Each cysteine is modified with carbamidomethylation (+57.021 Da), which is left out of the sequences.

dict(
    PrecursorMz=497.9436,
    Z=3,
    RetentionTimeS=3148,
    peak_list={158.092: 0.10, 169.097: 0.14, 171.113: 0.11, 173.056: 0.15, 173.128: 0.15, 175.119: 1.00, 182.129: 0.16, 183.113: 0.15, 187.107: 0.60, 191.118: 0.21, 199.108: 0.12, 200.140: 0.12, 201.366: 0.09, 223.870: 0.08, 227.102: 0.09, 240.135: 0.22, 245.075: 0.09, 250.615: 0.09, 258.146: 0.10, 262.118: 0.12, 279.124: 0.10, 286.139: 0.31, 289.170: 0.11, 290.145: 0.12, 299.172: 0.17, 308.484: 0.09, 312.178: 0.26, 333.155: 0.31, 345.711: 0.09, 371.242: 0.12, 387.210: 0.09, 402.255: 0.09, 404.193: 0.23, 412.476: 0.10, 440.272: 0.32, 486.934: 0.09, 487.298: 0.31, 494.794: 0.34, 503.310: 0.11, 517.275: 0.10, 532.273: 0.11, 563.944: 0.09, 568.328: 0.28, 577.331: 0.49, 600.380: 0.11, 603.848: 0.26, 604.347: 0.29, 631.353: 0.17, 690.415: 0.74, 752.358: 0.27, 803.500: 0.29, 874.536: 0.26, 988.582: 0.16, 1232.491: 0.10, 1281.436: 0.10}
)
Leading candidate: DGLAFNALIHKHR
Match confidence: 0.99
PTMs: none
Error: -1.1 ppm
Explained intensity: 59%
Bond coverage: 11 of 12
Precursor neutral mass: 1490.809 Da
Residues whose order the peaks leave open: D1-G2
Identified fragments:
175.119 y1
312.178 y2
440.272 y3
577.331 y4
289.170 y4²⁺
690.415 y5
345.711 y5²⁺
803.500 y6
402.255 y6²⁺
874.536 y7
988.582 y8
494.794 y8²⁺
568.328 y9²⁺
603.848 y10²⁺
173.056 b2
286.139 b3
158.092 y1-NH3
258.146 a3
171.113 internal GL
262.118 internal FN
299.172 internal NAL
333.155 internal AFN
404.193 internal AFNA
604.347 y10²⁺ iso1

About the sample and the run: The study covers Homo sapiens and Doryteuthis pealeii. Multi-protease digestion for abundance proteomics, phosphopeptide enrichment, and solvent-shift protein stability assays; LC-MS/MS on an Orbitrap Exploris 480. The protein sample was treated with trypsin for digestion. Spectra from Orbitrap Exploris 480, fragmentation method HCD.